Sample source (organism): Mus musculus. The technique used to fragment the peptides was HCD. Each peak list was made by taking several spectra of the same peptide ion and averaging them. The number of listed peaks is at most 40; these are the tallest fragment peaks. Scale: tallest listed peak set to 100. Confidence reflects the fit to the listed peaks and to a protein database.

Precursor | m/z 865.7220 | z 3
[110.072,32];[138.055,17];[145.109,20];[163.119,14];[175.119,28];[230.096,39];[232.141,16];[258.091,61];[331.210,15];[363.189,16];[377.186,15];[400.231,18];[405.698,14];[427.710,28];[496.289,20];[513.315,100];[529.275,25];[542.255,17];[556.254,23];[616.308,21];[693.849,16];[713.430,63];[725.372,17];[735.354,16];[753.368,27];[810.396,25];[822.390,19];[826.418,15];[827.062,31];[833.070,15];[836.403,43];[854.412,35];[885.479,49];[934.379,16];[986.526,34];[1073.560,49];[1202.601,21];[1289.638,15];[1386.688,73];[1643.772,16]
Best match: (itraq4)-SVS(ph)ESHTPC(cam)PSESTGDTVPLQR
How sure: medium, 80%
Other possibilities: (itraq4)-SVSES(ph)HTPC(cam)PSESTGDTVPLQR, very low, 20%
The doubt is over which residue is modified.
Protein's organism: Mus musculus
Identified fragments, taking the likeliest candidate: 110.072 = imm H, 145.109 = tag ion, 175.119 = y1, 230.096 = int PC(cam)-CO, 232.141 = b1, 258.091 = int PC(cam), 331.210 = b2, 377.186 = b6-H3PO4²⁺, 400.231 = b3-H3PO4, 427.710 = b7-H3PO4²⁺, 496.289 = y4-NH3, 513.315 = y4, 529.275 = b4-H3PO4, 556.254 = b9-H3PO4²⁺, 616.308 = b5-H3PO4, 693.849 = y13²⁺, 713.430 = y6, 753.368 = b6-H3PO4, 822.390 = y15²⁺, 833.070 = precursor-H3PO4³⁺, 854.412 = b7-H3PO4, 885.479 = y8, 934.379 = b7-H2O, 986.526 = y9, 1073.560 = y10, 1202.601 = y11, 1289.638 = y12, 1386.688 = y13, 1643.772 = y15